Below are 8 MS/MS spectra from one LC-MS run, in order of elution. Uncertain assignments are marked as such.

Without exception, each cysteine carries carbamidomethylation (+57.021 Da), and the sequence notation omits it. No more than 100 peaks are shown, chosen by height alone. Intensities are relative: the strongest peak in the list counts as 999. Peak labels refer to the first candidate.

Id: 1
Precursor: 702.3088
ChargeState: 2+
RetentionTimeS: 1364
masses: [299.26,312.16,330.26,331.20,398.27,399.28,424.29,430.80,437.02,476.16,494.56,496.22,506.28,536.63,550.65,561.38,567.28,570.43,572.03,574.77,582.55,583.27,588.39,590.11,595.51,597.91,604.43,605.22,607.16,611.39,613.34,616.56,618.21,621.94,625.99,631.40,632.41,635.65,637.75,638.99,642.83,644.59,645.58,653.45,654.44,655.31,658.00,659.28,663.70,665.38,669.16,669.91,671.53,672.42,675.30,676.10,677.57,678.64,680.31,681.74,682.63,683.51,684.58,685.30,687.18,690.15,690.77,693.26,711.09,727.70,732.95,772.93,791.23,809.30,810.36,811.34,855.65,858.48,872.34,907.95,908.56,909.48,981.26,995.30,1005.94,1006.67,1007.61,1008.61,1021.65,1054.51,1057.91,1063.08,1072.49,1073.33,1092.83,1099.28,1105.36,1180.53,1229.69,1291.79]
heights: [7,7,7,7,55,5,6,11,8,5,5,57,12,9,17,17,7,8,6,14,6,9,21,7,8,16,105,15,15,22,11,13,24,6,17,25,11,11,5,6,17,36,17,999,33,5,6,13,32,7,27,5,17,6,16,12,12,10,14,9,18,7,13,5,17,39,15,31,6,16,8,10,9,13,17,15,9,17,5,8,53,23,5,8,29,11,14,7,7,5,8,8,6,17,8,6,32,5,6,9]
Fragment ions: 496.22 [y4+], 653.45 [prec-H3PO4++], 693.26 [y6-H3PO4+], 1105.36 [y9+]
Matches: {"AKVVSQS[Phospho]QPGS[Phospho]R": "50%", "AKVVS[Phospho]QSQPGS[Phospho]R": "50%"}
Organism: Mus musculus

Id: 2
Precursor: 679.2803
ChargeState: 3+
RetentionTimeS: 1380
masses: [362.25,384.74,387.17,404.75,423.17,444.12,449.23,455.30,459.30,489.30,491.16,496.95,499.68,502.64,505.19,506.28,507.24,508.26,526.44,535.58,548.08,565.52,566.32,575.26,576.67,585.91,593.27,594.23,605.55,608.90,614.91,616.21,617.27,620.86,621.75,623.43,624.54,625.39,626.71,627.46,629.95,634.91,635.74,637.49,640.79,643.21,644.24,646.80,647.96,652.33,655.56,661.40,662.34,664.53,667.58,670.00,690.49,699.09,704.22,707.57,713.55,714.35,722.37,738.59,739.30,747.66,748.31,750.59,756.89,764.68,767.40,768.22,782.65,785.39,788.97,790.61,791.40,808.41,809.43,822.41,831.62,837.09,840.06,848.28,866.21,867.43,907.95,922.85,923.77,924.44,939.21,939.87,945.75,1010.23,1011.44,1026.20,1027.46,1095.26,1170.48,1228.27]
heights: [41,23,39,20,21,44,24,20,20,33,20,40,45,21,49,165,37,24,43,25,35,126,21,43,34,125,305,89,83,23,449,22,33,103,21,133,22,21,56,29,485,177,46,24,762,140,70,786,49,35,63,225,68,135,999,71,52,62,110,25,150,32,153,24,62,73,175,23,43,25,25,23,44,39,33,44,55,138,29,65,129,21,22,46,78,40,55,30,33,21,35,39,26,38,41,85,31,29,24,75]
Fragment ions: 362.25 [y4+], 444.12 [b5-H3PO4+], 449.23 [y5+], 506.28 [y6+], 507.24 [y6+ isotope], 575.26 [y7-H2O+], 585.91 [y12++], 593.27 [y7+], 594.23 [y7+ isotope], 614.91 [b11++], 629.95 [b12-H3PO4++], 646.80 [prec-H3PO4+++], 722.37 [b13++], 748.31 [y15++], 788.97 [b16-H3PO4++], 808.41 [y9+], 809.43 [y9+ isotope], 831.62 [y16++], 1170.48 [y12+]
Matches: {"TGSES[Phospho]PKVCSDQSSGSGTGK": "75%", "TGS[Phospho]ESPKVCSDQSSGSGTGK": "20%", "T[Phospho]GSESPKVCSDQSSGSGTGK": "5%"}
Organism: Mus musculus

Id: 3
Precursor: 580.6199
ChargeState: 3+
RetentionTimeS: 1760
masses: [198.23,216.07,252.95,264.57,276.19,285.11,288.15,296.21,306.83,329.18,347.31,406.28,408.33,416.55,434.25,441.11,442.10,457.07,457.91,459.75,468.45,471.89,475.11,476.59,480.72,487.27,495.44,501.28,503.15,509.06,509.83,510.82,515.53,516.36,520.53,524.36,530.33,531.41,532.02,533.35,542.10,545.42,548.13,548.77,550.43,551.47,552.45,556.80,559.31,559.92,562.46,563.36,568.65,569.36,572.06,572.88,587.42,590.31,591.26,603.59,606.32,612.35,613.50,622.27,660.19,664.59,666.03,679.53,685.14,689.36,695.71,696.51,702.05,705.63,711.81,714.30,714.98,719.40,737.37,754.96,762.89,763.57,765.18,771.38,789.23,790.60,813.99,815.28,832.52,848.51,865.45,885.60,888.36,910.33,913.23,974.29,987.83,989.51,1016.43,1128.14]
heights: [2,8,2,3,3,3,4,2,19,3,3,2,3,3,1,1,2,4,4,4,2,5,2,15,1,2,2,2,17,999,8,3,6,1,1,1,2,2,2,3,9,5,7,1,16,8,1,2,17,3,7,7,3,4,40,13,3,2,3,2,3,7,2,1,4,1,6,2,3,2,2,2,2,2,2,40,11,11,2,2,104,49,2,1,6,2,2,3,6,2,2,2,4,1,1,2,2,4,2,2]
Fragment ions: 509.06 [y14+++], 762.89 [y14++]
Matches: {"TNPPTQKPPS[Phospho]PPVSGR": "45%", "TNPPT[Phospho]QKPPSPPVSGR": "10%", "TNPPTQKPPSPPVS[Phospho]GR": "5%"}

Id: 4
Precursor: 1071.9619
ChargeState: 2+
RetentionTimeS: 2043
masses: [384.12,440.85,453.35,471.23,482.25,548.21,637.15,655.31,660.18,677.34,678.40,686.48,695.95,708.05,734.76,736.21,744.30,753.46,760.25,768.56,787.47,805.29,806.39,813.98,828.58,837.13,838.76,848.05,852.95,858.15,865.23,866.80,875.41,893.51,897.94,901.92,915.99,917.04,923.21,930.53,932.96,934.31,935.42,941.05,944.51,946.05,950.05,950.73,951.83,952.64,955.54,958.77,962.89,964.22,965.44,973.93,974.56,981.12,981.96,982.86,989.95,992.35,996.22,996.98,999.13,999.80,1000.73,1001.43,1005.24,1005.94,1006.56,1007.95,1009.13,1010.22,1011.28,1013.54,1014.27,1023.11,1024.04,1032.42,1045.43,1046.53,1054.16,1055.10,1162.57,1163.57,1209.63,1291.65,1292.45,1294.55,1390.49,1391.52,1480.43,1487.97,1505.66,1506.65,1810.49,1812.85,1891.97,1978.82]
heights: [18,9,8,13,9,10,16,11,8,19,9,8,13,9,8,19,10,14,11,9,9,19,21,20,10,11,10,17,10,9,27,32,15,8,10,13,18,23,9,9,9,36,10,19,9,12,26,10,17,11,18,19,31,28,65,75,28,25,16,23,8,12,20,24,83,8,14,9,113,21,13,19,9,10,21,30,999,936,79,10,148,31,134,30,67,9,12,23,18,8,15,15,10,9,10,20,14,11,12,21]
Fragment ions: 866.80 [y16-H3PO4++], 934.31 [y8+], 935.42 [y8+ isotope], 950.05 [b18-H3PO4++], 964.22 [b9-NH3+], 981.12 [b9+], 981.96 [b9+ isotope], 999.13 [b18++], 1023.11 [prec-H3PO4++], 1045.43 [y9-H2O+], 1162.57 [y10+], 1163.57 [y10+ isotope], 1291.65 [y11+], 1292.45 [y11+ isotope], 1978.82 [b18-H2O+]
Matches: {"[Gln->pyro-Glu]-QSNASS[Phospho]DVEVEEKETNVSK": "75%", "[Gln->pyro-Glu]-QSNAS[Phospho]SDVEVEEKETNVSK": "10%"}
Organism: Mus musculus

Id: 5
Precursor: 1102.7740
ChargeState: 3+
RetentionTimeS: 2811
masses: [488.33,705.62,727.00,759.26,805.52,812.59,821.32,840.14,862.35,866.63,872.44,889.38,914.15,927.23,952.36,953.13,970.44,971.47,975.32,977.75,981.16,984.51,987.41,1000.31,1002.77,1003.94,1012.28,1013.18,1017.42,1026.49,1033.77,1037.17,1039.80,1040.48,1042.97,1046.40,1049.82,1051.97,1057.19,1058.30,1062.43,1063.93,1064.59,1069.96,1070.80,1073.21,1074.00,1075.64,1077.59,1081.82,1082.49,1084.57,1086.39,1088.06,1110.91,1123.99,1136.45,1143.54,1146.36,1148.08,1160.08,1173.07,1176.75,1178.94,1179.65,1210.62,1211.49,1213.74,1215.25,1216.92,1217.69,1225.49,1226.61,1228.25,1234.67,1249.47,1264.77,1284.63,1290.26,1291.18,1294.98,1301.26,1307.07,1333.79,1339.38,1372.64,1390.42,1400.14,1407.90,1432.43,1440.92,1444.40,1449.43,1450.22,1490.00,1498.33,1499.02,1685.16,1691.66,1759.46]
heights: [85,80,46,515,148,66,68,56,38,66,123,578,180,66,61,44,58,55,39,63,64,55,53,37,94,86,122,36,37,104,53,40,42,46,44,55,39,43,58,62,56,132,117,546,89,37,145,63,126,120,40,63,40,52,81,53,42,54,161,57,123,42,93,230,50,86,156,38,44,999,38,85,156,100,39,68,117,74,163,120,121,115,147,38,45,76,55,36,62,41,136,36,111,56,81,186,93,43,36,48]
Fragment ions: 705.62 [y11++ or y5+], 872.44 [y7-NH3+], 889.38 [y7+], 952.36 [b8-H2O+], 970.44 [b8+], 975.32 [y15++], 984.51 [y8-H2O+], 1002.77 [y8+], 1069.96 [prec-H3PO4+++], 1082.49 [b9-NH3+], 1176.75 [y19-H3PO4++], 1210.62 [b10-H2O+], 1211.49 [b10-NH3+], 1216.92 [y19-H2O++ or y19-NH3++], 1225.49 [y19++], 1284.63 [y21-H3PO4++], 1290.26 [y20++], 1333.79 [y21++], 1440.92 [y23++], 1499.02 [y24++]
Matches: {"YFDTNSEIEEES[Phospho]EEDEDYIPSEDWKK": "80%", "YFDTNSEIEEESEEDEDY[Phospho]IPSEDWKK": "5%"}
Organism: Mus musculus

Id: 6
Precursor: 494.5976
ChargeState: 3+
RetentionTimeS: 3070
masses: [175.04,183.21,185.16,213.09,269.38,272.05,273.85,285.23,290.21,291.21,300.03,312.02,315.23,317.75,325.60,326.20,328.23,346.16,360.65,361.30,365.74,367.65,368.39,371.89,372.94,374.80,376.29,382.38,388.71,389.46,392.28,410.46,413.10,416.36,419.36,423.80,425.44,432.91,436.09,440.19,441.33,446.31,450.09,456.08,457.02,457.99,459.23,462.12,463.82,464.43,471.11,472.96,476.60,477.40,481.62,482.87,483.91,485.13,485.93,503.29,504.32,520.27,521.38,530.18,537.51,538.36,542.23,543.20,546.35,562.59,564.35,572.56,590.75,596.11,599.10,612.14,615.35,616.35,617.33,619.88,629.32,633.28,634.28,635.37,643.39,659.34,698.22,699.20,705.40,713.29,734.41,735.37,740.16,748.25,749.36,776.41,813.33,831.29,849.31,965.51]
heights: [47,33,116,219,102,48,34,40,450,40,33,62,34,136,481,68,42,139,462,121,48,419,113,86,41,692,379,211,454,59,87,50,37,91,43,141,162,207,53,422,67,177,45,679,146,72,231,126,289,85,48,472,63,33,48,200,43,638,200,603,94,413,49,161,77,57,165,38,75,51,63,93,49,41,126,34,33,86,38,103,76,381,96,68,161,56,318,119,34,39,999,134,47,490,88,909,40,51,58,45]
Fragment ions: 213.09 [b3++], 325.60 [b6-H3PO4++], 367.65 [y6++], 374.80 [b6++], 376.29 [b7-H3PO4++], 416.36 [b7-H2O++], 425.44 [b7++], 432.91 [b8-H3PO4++], 440.19 [b4-H3PO4+], 441.33 [b4-H3PO4+ isotope], 462.12 [prec-H3PO4+++], 472.96 [y8++], 520.27 [y4+], 521.38 [y4+ isotope], 546.35 [b9++], 615.35 [y5-H2O+], 616.35 [y5-NH3+], 633.28 [y5+], 634.28 [y5+ isotope], 734.41 [y6+], 735.37 [y6+ isotope], 748.25 [b6+], 749.36 [b6+ isotope], 849.31 [b7+]
Matches: {"T[Phospho]RSLPITIEMLK": "55%", "TRS[Phospho]LPITIEMLK": "45%"}
Organism: Mus musculus

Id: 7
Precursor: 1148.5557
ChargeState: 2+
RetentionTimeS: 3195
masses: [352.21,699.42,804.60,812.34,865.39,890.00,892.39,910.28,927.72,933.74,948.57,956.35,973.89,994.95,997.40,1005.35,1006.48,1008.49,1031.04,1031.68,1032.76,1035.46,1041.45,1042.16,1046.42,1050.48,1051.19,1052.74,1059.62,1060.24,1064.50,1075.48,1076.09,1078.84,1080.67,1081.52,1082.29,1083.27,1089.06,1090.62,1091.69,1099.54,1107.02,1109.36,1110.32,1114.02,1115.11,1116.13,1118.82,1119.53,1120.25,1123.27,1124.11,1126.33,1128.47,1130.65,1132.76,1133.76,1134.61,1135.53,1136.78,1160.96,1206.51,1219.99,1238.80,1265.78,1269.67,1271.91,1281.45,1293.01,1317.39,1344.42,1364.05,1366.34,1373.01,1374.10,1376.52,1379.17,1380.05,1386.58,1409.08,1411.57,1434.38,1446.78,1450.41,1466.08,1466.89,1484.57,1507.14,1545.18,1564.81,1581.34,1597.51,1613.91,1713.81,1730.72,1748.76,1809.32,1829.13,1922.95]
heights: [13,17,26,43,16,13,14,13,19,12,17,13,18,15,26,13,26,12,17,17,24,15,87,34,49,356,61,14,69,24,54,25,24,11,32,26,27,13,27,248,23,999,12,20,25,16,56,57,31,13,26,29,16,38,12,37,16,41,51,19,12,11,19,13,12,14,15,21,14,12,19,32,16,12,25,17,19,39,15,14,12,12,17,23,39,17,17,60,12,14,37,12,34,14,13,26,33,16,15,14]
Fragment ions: 812.34 [y7+], 1042.16 [y18++], 1046.42 [b10-H3PO4+], 1099.54 [prec-H3PO4++], 1126.33 [b10-H2O+], 1134.61 [y10-H2O+], 1386.58 [b13-H3PO4+], 1484.57 [b13+], 1597.51 [b14+], 1730.72 [y16-H3PO4+]
Matches: {"RGSS[Phospho]PGS[Phospho]LEIPKDLPDILNK": "50%", "RGS[Phospho]S[Phospho]PGSLEIPKDLPDILNK": "30%", "RGS[Phospho]SPGS[Phospho]LEIPKDLPDILNK": "15%"}
Organism: Mus musculus

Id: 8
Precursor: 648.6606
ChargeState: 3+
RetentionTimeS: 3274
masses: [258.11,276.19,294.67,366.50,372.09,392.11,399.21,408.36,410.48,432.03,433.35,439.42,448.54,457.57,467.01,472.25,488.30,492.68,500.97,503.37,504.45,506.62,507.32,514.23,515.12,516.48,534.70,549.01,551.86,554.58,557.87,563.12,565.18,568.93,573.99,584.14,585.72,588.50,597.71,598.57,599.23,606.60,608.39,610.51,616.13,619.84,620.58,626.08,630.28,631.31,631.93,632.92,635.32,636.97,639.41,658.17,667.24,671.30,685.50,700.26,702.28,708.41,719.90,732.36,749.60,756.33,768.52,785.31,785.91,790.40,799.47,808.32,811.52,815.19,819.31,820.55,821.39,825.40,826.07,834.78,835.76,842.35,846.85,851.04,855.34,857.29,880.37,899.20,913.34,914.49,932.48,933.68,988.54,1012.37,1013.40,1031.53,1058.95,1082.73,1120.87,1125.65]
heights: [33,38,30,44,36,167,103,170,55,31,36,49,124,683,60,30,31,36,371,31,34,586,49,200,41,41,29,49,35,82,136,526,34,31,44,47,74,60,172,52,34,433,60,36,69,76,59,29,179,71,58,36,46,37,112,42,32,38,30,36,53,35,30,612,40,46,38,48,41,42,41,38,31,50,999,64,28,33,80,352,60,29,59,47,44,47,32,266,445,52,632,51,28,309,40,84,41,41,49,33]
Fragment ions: 258.11 [y2-H2O+], 276.19 [y2+], 408.36 [b8-H3PO4++], 448.54 [b8-H2O++ or b8-NH3++], 457.57 [b8++ or b9-H3PO4++], 488.30 [y4+], 506.62 [b9++], 514.23 [b10-H3PO4++], 554.58 [b10-H2O++ or b10-NH3++], 557.87 [b11-H3PO4++], 563.12 [b10++], 597.71 [b11-H2O++], 606.60 [b11++ or b12-H3PO4++], 635.32 [y5+], 732.36 [y6+], 819.31 [y7+], 826.07 [b15-H2O++], 834.78 [b15++], 842.35 [b7+], 899.20 [b16++], 913.34 [b8+], 932.48 [y8+], 1012.37 [b9+], 1013.40 [b9+ isotope], 1031.53 [y9+]
Matches: {"RAS[Phospho]SCSLAVISPFLVEK": "45%", "RASSCS[Phospho]LAVISPFLVEK": "30%", "RASS[Phospho]CSLAVISPFLVEK": "25%"}
Organism: Mus musculus

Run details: Sampled organism(s): Mus musculus. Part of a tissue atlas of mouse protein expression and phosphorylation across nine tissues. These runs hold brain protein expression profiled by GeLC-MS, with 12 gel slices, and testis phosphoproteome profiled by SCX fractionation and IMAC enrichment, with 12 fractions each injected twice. Tissue protein extracts separated by SDS-PAGE (65 µg), gel slices digested in-gel with trypsin; phosphopeptides enriched by SCX fractionation and IMAC; LC-MS/MS on LTQ-Velos-Orbitrap. Experimental condition: run type: fraction series; material: testis; extract: phosphopeptides, SCX-IMAC enrichment; fraction: 8. Digestion was done with trypsin. Ion dissociation was performed by CID. Fragment tolerance: 0.5 m/z.